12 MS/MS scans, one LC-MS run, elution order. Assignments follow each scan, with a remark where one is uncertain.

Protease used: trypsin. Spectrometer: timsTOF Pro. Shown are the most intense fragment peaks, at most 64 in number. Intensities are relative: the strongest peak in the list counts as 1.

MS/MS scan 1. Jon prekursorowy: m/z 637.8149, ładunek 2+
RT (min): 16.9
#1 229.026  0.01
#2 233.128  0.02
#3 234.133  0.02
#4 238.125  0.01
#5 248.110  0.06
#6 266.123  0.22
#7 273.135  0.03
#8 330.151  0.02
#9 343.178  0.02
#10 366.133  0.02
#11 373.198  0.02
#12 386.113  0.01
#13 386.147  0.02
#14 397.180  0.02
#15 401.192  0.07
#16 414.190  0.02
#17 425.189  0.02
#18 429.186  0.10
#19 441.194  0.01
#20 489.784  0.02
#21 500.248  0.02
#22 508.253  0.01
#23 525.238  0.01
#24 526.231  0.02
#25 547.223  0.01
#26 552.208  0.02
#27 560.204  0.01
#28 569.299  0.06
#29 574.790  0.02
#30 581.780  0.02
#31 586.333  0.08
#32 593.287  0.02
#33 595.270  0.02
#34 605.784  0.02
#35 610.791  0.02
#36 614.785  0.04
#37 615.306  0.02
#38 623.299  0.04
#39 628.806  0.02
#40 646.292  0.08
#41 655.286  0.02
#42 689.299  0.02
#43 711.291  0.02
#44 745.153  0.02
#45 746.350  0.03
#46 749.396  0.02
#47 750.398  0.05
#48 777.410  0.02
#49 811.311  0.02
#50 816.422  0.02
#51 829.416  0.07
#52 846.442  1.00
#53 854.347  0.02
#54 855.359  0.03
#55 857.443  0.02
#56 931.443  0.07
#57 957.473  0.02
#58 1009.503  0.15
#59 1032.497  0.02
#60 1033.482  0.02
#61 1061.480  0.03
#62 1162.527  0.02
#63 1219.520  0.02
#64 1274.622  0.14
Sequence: AGHYPYPVSQR, probability 0.90
Cleavages seen: 4 of 10
Marked peaks: 846.44 is y7 | 266.12 is b3 | 1009.50 is y8 | 1274.62 is parent | 429.19 is b4 | 586.33 is y5 | 401.19 is a4 | 829.42 is y7-17 | 248.11 is b3-18 | 569.30 is y5-17 | 749.40 is y6 | 689.30 is b6 | 593.29 is y10-18^2 | 628.81 is parent-18^2 | 526.23 is b5 | 238.13 is a3

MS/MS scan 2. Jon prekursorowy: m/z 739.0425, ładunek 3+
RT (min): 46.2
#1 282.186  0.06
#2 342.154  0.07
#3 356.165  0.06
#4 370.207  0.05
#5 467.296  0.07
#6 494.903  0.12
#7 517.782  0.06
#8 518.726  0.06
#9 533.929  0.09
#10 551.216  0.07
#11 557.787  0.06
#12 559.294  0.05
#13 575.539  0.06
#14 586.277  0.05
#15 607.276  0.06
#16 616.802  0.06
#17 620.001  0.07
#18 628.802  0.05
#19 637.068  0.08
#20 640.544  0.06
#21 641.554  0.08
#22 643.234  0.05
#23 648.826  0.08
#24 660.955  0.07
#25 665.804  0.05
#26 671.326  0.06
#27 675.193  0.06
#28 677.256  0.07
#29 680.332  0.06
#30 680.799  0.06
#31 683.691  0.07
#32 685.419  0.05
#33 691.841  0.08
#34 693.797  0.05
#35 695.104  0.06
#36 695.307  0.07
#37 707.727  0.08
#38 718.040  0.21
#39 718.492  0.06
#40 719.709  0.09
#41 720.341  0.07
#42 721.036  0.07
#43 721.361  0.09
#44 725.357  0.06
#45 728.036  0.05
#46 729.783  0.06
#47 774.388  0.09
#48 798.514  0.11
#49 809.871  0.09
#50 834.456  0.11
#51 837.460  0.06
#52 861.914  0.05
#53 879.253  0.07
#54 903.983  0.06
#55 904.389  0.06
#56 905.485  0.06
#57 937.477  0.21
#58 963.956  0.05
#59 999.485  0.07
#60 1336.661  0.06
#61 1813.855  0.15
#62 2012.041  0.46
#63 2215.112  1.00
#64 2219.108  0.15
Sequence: GFHAAGKPLAM[+15.9949]C[+57.0215]C[+57.0215]ISPVLAAK, probability 0.90
Cleavages seen: 8 of 20
Marked peaks: 2215.11 is parent | 937.48 is y18^2 | 1813.86 is b17 | 798.51 is y8 | 342.15 is b3 | 999.49 is b19^2 | 725.36 is y13^2 | 1336.66 is y12 | 905.49 is y18-64^2 | 685.42 is y7 | 963.96 is b18^2

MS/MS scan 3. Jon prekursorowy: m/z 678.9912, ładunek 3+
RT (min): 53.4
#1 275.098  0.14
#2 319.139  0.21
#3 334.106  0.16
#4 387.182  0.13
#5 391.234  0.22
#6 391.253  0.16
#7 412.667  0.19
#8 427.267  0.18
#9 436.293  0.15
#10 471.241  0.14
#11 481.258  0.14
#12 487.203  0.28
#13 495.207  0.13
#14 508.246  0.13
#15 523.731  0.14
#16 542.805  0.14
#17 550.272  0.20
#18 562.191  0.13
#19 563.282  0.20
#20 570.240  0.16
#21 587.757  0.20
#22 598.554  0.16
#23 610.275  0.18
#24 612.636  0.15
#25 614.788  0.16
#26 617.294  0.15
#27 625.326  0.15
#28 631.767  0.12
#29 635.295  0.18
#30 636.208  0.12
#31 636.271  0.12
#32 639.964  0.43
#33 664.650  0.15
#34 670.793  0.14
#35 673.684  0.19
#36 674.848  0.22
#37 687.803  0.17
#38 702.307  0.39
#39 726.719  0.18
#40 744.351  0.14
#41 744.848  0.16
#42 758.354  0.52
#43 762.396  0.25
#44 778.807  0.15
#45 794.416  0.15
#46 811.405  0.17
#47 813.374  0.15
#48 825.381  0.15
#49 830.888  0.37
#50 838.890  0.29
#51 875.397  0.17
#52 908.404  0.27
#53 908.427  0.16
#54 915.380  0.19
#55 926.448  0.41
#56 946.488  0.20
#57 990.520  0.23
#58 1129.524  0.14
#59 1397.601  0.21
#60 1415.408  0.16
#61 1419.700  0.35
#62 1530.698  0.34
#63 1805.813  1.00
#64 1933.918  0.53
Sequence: TKEEQYEHLDELEMLK, probability 0.99
Cleavages seen: 9 of 15
Marked peaks: 1805.81 is y14 | 1933.92 is y15 | 758.35 is b12^2 | 1419.70 is y11 | 1530.70 is y12-17 | 838.89 is y13^2 | 487.20 is internal-DELE | 908.40 is b7 | 762.40 is y6 | 990.52 is y8 | 391.23 is y3 | 471.24 is internal-LDEL

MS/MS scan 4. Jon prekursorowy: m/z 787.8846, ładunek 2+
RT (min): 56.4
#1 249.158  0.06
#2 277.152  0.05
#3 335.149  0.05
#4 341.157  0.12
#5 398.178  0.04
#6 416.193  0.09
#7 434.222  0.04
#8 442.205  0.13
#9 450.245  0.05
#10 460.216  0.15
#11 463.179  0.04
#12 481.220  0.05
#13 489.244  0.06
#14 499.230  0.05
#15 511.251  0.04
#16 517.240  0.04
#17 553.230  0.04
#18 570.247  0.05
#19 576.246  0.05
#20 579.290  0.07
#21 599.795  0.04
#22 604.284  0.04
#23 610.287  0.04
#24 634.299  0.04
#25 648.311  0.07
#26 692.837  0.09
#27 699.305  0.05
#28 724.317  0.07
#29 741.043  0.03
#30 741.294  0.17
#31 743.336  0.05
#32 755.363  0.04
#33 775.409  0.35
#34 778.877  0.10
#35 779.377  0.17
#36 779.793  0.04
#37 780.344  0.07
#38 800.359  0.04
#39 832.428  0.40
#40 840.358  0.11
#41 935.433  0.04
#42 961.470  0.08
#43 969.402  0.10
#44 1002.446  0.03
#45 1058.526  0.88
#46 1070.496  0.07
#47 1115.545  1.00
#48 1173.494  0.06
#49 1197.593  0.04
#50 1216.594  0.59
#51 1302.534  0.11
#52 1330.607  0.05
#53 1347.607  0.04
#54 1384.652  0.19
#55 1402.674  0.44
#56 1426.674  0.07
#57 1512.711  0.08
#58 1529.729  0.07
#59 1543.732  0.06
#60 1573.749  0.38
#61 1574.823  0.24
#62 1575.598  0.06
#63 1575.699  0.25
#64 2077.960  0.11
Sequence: ATWTGPEGPVEQFR, probability 0.99
Cleavages seen: 9 of 13
Marked peaks: 1115.55 is y10 | 1058.53 is y9 | 1216.59 is y11 | 1402.67 is y12 | 832.43 is y7 | 775.41 is y6 | 1384.65 is y12-18 | 779.38 is parent-17^2 | 460.22 is b4 | 442.21 is b4-18 | 341.16 is b3-18 | 778.88 is parent-18^2 | 692.84 is y12-18^2 | 961.47 is y8 | 579.29 is y4 | 489.24 is a5 | 450.25 is y3 | 743.34 is b7 | 499.23 is b5-18 | 800.36 is b8 | 517.24 is b5 | 599.80 is y11-18^2

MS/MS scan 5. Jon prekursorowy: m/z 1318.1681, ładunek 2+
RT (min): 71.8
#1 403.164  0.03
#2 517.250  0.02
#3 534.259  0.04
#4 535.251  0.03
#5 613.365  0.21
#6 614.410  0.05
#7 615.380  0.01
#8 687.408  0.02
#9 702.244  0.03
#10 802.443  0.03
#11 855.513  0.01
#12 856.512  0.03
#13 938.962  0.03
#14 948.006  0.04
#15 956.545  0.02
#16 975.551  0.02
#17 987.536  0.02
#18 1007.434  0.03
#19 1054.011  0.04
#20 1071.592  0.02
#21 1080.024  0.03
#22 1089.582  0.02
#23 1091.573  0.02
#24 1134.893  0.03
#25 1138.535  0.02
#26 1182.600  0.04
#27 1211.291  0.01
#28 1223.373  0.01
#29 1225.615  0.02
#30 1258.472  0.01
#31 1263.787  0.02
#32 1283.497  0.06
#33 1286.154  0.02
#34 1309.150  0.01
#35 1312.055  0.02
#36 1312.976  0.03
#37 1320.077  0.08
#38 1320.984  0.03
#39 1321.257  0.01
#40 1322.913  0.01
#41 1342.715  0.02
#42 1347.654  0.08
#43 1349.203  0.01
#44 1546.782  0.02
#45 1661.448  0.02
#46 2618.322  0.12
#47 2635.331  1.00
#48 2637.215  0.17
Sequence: SVSM[+15.9949]IILLTDGM[+15.9949]PNSGVSSTPQIQK, probability 0.60; alternatively something unlisted, probability 0.40
Marked peaks: 2635.33 is parent | 613.37 is y5 | 534.26 is b5 | 403.16 is b4-18 | 1342.72 is y13 | 1071.59 is b10-18 | 956.55 is b9-18 | 1089.58 is b10 | 987.54 is y9 | 1546.78 is y15 | 855.51 is b8-18 | 1309.15 is parent-18^2

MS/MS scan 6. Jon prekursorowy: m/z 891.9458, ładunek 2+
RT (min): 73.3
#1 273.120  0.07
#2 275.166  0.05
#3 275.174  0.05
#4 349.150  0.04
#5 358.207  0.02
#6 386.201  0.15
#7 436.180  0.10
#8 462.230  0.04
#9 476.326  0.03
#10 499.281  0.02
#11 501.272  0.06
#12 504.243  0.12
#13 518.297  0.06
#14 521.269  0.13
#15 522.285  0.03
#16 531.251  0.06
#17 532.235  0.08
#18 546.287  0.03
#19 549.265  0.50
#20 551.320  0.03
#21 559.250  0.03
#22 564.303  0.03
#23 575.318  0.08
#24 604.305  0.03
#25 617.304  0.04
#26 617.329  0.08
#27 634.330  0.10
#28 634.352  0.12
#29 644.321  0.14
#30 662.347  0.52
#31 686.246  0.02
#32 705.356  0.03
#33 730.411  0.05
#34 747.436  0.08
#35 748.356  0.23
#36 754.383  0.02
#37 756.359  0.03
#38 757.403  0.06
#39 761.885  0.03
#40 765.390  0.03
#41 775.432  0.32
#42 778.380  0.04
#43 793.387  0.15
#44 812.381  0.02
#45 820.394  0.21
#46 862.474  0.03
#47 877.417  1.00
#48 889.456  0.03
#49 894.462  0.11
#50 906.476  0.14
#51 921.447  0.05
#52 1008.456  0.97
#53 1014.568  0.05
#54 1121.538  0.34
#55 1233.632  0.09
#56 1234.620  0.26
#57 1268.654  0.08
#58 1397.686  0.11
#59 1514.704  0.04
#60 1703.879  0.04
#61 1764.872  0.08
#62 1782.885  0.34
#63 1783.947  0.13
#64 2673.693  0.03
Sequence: ISGQYLIMGADSMQIR, probability 0.90
Cleavages seen: 7 of 15
Marked peaks: 877.42 is y8 | 1008.46 is y9 | 662.35 is b6 | 549.27 is b5 | 1121.54 is y10 | 1782.89 is parent | 775.43 is b7 | 1234.62 is y11 | 820.39 is y7 | 386.20 is b4 | 906.48 is b8 | 521.27 is a5 | 634.35 is a6 | 1397.69 is y12 | 634.33 is y5 | 436.18 is internal-SGQY | 747.44 is a7 | 532.24 is b5-17 | 273.12 is internal-SGQ | 518.30 is internal-QYLI | 531.25 is b5-18 | 349.15 is internal-GQY | 617.30 is y5-17 | 462.23 is internal-GQYL | 358.21 is a4

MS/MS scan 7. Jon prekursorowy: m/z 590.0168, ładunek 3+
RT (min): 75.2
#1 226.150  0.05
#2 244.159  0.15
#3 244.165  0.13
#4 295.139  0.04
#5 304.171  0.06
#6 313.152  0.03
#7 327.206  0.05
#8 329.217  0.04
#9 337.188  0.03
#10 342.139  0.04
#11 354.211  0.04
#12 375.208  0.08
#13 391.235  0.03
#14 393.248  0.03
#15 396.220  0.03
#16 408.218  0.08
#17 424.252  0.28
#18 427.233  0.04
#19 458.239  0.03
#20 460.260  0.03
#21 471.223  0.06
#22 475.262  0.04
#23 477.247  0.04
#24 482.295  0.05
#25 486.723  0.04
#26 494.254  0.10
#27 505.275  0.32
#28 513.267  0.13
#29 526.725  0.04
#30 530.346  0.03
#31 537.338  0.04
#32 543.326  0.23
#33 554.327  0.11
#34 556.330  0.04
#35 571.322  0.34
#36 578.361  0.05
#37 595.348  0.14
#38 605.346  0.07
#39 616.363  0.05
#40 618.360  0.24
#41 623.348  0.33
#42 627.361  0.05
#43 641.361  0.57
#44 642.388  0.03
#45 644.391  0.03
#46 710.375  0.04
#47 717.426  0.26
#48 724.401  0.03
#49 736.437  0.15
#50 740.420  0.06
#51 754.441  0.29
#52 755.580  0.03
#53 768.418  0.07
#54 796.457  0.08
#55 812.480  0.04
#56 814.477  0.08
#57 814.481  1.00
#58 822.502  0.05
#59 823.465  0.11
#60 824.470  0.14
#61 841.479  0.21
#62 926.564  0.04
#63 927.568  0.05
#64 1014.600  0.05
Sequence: TVKPGASLSLPVLNFPK, probability 0.99
Cleavages seen: 12 of 16
Marked peaks: 814.48 is y7 | 641.36 is b7 | 571.32 is internal-PVLNF | 623.35 is b7-18 | 505.28 is y4 | 754.44 is b8 | 424.25 is internal-PVLN | 717.43 is y6 | 618.36 is y5 | 841.48 is b9 | 736.44 is b8-18 | 513.27 is internal-PGASLS | 244.17 is y2 | 554.33 is b6 | 823.47 is b9-18 | 927.57 is y8 | 1014.60 is y9 | 329.22 is b3 | 354.21 is internal-KPGA | 556.33 is y16^3 | 391.24 is y3 | 313.15 is internal-PGAS

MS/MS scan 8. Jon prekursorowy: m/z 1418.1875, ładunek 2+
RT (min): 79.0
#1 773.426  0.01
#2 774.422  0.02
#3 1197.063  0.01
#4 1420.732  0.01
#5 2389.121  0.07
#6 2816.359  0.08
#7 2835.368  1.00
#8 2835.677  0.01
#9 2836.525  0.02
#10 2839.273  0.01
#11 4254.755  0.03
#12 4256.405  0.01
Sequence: FVSIPQSWSDSEQNC[+57.0215]LALGGNLASVR, probability 0.60; alternatively something unlisted, probability 0.40
Marked peaks: 2835.37 is parent | 2389.12 is y22 | 773.43 is y8

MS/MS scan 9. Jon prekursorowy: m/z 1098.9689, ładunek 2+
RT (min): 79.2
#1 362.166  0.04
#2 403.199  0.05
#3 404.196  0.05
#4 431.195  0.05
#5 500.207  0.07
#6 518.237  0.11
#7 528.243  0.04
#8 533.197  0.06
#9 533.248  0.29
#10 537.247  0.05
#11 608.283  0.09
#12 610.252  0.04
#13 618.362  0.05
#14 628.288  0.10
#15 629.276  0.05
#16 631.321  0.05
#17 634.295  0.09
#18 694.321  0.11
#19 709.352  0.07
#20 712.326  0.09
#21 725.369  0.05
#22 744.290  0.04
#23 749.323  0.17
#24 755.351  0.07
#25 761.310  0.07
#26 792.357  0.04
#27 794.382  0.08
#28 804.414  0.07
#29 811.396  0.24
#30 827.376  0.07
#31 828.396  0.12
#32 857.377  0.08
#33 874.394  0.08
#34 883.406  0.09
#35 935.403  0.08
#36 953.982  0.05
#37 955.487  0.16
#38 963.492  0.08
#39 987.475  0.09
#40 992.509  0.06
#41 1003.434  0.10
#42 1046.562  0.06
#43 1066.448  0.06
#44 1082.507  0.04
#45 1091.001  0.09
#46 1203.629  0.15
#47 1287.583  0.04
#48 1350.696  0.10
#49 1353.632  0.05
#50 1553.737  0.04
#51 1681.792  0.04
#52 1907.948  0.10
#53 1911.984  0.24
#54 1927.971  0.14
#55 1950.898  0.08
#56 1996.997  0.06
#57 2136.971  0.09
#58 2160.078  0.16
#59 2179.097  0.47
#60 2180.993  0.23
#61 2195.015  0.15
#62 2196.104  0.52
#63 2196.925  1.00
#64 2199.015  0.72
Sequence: MDANTLDIEQMWDTPC[+57.0215]TR, probability 0.99
Cleavages seen: 10 of 17
Marked peaks: 2196.93 is parent | 533.25 is y4 | 749.32 is y6 | 1003.43 is b9 | 634.30 is y5 | 883.41 is y14^2 | 857.38 is b8-17 | 935.40 is y7 | 874.39 is b8 | 761.31 is b7 | 533.20 is b5 | 1066.45 is y8 | 744.29 is b7-17

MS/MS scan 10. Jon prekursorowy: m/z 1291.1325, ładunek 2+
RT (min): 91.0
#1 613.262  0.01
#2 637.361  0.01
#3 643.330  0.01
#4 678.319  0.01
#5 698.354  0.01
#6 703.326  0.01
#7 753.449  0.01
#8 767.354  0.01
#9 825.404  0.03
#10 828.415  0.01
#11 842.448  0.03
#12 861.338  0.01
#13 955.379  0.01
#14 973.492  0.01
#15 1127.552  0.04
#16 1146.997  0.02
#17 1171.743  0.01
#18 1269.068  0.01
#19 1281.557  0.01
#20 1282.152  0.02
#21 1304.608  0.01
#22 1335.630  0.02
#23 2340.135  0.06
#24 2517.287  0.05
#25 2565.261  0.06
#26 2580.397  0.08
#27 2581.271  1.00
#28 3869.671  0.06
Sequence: QISPM[+15.9949]GLVQPAAAVVFDYYNPER, probability 0.60; alternatively something unlisted, probability 0.40
Marked peaks: 2581.27 is parent | 2340.14 is y21 | 842.45 is b8 | 825.40 is b8-17 | 1282.15 is parent-18^2 | 613.26 is b6-17 | 678.32 is y5

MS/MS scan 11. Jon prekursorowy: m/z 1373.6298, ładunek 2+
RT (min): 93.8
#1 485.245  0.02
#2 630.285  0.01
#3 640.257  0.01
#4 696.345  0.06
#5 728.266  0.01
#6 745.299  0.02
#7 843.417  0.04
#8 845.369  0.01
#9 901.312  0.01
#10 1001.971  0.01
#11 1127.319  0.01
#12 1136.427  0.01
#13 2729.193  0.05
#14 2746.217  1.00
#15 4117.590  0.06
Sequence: DEGNELSPEDGLQDLQYFPNFYR, probability 0.60; alternatively something unlisted, probability 0.40
Marked peaks: 2746.22 is parent | 696.35 is y5 | 843.42 is y6 | 745.30 is b7 | 485.25 is y3 | 640.26 is b6-18 | 728.27 is b7-17

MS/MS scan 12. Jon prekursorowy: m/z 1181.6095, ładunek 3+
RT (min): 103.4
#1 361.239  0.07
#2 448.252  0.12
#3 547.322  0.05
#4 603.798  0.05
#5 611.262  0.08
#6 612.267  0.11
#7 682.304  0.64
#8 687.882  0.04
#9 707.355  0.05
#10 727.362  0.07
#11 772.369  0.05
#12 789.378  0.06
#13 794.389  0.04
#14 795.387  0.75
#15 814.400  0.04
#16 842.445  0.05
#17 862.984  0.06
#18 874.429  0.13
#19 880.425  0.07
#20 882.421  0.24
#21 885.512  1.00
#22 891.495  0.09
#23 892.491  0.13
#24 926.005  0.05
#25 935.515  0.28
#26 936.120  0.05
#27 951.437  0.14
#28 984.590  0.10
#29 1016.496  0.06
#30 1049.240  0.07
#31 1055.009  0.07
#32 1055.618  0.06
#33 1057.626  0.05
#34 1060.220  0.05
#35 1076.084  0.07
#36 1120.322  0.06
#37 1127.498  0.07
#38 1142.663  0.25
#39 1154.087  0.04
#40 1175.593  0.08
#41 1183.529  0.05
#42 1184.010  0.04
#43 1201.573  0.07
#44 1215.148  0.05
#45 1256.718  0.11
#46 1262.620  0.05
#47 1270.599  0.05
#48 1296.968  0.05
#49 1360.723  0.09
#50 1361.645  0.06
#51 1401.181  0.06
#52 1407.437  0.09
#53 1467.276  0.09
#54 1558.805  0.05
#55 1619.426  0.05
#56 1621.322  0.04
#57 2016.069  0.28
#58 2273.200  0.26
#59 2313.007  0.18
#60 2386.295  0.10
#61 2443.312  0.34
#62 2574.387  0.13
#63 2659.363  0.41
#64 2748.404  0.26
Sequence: [-17.0265]-QELQEALSSMGLGSLFSGPDLSGISAVPLQVSSVR, probability 0.99
Cleavages seen: 17 of 34
Marked peaks: 885.51 is y8 | 795.39 is b7 | 682.30 is b6 | 2443.31 is y25 | 2016.07 is y20 | 2748.40 is y28 | 2273.20 is y23 | 1142.66 is y11 | 882.42 is b8 | 951.44 is b9-18 | 2574.39 is y26 | 448.25 is y4 | 984.59 is y9 | 2386.30 is y24 | 891.50 is y18^2 | 1175.59 is parent-18^3 | 611.26 is b5 | 862.98 is y17^2 | 1055.62 is y10 | 926.01 is y19-18^2 | 547.32 is y5 | 1270.60 is b12